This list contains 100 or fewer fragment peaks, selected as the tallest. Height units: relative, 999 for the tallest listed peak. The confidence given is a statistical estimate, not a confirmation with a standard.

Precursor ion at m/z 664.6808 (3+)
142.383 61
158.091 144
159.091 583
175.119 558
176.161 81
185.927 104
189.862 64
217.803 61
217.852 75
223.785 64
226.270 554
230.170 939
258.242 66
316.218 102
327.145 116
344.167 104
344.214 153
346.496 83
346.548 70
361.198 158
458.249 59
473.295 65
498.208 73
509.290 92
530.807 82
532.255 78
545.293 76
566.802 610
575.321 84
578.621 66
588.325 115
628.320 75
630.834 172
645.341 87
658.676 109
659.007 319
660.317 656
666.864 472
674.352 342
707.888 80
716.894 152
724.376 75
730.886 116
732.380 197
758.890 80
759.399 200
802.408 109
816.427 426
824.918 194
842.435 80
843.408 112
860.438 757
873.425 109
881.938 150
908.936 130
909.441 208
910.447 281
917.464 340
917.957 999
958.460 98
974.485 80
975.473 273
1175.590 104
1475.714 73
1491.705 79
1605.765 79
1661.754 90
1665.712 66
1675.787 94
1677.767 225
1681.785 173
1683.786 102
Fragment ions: 175.119 = y1; 361.198 = y2; 532.255 = y4; 645.341 = y5; 732.380 = y6; 860.438 = y7; 975.473 = y8; 666.864 = y9 2+; 724.376 = y10 2+; 824.918 = y12 2+; 344.214 = b1; 458.249 = b2; 545.293 = b3; 660.317 = b4; 509.290 = b5 2+; 566.802 = b6 2+; 630.834 = b7 2+; 674.352 = b8 2+; 730.886 = b9 2+; 759.399 = b10 2+; 816.427 = b11 2+; 158.091 = y1-NH3; 344.167 = y2-NH3; 628.320 = y5-NH3; 842.435 = y7-H2O; 843.408 = y7-NH3; 758.890 = y11-H2O 2+; 316.218 = a1; 658.676 = precursor-H2O 3+; 659.007 = precursor-NH3 3+; 473.295 = int DK(tmt); 159.091 = imm W; 230.170 = intact tag
Candidate peptides:
1. (tmt)-NNSDK(tmt)DQSLGNWR | secure, 99%
Modified residues: a TMT 6/10/11-plex tag on the N-terminus and a TMT 6/10/11-plex tag on K5 | Molecular formula: C78[13C]8H136N24[15N]2O28 | Monoisotopic mass: 1991.0226 Da | Error: -1.0 ppm | Matched intensity: 60% | Cleavages seen: 12 of 12 | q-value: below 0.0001 | Order taken from the database: none

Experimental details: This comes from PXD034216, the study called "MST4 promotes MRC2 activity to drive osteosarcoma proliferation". The sample derives from Homo sapiens. Recorded for this sample: strain: SaOS-2; material: osteosarcoma cells; tmt mix: MST4 overexpression and empty vector control, three replicates each. The digest was prepared with trypsin. Acquired on Orbitrap Fusion with HCD.